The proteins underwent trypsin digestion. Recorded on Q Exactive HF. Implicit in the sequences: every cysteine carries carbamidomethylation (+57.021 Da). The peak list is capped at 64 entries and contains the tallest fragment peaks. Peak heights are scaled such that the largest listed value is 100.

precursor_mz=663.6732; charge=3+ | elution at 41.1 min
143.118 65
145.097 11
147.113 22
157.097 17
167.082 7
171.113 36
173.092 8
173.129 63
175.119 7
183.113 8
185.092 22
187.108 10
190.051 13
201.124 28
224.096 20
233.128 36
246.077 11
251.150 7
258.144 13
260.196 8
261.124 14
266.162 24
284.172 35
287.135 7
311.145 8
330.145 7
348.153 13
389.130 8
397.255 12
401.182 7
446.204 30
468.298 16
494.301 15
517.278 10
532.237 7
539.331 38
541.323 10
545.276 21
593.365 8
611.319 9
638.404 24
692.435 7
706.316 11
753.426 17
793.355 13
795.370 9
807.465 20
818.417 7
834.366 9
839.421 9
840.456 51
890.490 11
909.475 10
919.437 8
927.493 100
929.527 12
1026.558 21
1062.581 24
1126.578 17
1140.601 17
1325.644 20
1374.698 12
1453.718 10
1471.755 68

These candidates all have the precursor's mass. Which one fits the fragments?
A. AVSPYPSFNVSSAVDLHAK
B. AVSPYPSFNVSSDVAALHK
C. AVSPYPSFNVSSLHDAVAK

B fits best. Per candidate, the matched b and y ions number 11 for A, 15 for B and 10 for C.

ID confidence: 99%
Fragment annotation: 143.118 a2, 147.113 y1, 157.097 int. SP-CO, 167.082 int. SP-H2O, 171.113 b2, 185.092 int. SP, 187.108 int. VS, 233.128 int. PY-CO, 251.150 int. LH, 258.144 b3, 261.124 int. PY, 266.162 y2-H2O, 284.172 y2, 330.145 int. SPY-H2O, 348.153 int. SPY, 397.255 y3, 446.204 int. PSFN, 468.298 y4, 539.331 y5, 545.276 int. PSFNV, 638.404 y6, 706.316 int. PYPSFN, 753.426 y7, 840.456 y8, 909.475 y9-H2O, 927.493 y9, 1026.558 y10, 1140.601 y11, 1374.698 y13, 1471.755 y14